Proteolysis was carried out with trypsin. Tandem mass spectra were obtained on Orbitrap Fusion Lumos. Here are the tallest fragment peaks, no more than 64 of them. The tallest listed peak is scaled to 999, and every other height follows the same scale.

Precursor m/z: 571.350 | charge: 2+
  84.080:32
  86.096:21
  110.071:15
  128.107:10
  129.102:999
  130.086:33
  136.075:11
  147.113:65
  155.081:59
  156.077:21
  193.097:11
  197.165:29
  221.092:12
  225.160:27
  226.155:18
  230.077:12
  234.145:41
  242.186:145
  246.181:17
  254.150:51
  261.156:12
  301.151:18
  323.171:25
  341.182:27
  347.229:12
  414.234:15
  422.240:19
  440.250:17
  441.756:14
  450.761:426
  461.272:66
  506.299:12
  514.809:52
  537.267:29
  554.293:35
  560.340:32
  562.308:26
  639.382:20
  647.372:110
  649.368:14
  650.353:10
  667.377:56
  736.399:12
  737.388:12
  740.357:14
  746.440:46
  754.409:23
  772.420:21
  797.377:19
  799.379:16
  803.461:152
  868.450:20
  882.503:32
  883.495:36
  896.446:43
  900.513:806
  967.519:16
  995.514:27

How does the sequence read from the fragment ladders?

From precursor m/z 571.350 and charge 2+, the neutral mass comes to 1140.685 Da.

y ions, from the C-terminus, starting at water plus a proton (19.018):
y1 147.113: +128.095 = K
y2 234.145: +87.032 = S
y3 347.229: +113.084 = L/I
y4 461.272: +114.043 = N
y5 560.340: +99.068 = V
y6 647.372: +87.032 = S
y7 746.440: +99.068 = V
y8 803.461: +57.021 = G
y9 900.513: +97.052 = P
The last y ion falls 241.18 short of MH+, which corresponds to a gap that fits K + L/I (order open)

What the steps support is [gap 241.18]PGVSVNLSK; they leave the rest open. Read L as L or I.

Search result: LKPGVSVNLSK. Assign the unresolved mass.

LK weighs 241.179, for the gap of 241.18.
Its calculated mass is 1140.687 Da, and the precursor gives 1140.685.

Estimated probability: 99%
Identified fragments: y1 147.113, y2 234.145, y3 347.229, y4 461.272, y5 560.340, y6 647.372, y7 746.440, y8 803.461, y9 900.513, y9++ 450.761, y10++ 514.809, b2 242.186, y1-H2O 129.102, y1-NH3 130.086, y9-H2O 882.503, y9-NH3 883.495, y9-H2O++ 441.756, y10-NH3++ 506.299, b2-NH3 225.160, internal-PG 155.081, internal-KP 226.155, internal-PGV 254.150, internal-SVN 301.151, internal-PGVS 341.182, internal-SVNL 414.234, internal-PGVSV 440.250, internal-PGVSVN 554.293, immonium K-NH3 84.080, immonium L/I 86.096